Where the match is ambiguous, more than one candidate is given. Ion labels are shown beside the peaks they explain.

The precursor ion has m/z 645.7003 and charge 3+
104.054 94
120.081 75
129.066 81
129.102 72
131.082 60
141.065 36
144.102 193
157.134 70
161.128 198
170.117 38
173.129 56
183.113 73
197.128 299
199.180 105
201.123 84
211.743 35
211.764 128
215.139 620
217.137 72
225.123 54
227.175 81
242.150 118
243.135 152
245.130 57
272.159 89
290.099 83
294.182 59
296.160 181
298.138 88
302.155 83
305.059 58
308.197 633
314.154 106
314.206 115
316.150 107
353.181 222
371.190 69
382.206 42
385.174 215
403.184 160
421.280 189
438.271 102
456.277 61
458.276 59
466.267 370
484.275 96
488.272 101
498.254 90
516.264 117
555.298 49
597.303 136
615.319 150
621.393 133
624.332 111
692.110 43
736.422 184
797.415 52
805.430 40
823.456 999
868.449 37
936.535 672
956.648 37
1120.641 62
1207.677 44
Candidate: unassigned
Measured neutral mass: 1934.079 Da

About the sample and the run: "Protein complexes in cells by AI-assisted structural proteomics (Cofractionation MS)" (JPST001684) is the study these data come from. Sample source (organism): Bacillus subtilis subsp. subtilis str. 168. Experimental condition: strain: 168. The sample was digested using trypsin. Run on Q Exactive.